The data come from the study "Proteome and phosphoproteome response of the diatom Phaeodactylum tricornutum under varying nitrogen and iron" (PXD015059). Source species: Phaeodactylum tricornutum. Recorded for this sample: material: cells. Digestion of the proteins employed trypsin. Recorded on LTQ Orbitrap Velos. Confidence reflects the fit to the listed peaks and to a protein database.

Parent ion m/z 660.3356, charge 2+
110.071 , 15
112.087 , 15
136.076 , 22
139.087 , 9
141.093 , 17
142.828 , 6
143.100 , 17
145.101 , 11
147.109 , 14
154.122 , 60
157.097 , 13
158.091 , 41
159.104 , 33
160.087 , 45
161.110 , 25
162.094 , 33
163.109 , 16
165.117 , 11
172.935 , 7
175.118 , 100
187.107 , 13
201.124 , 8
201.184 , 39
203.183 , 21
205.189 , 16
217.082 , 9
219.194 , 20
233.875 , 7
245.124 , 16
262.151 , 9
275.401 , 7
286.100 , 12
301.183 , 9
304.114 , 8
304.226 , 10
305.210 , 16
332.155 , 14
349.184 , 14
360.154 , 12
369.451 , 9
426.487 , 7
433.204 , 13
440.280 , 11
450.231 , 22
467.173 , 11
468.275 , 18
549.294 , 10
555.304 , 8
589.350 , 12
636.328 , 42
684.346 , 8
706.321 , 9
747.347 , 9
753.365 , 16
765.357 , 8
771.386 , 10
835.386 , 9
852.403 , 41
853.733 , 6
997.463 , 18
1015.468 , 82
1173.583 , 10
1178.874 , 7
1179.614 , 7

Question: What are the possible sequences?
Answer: [+304.2054]-YSQ[+0.9840]SVTSSR - 99%

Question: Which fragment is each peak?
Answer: 175.118 -> y1+, 262.151 -> y2+, 349.184 -> y3+, 450.231 -> y4+, 549.294 -> y5+, 636.328 -> y6+, 852.403 -> y8+, 468.275 -> b1+, 555.304 -> b2+, 684.346 -> b3+, 771.386 -> b4+, 158.091 -> y1-NH3+, 245.124 -> y2-NH3+, 332.155 -> y3-NH3+, 433.204 -> y4-NH3+, 835.386 -> y8-NH3+, 753.365 -> b4-H2O+, 440.280 -> a1+, 286.100 -> int SQ[+0.9840]S-H2O, 304.114 -> int SQ[+0.9840]S, 112.087 -> R-NH3 immonium, 136.076 -> Y immonium, 305.210 -> intact tag

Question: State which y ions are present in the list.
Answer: y1, y2, y3, y4, y5, y6 and y8.

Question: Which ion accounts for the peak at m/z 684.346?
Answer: mz=684.346; ion=b3+; description=the first 3 residues (YSQ), charge 1+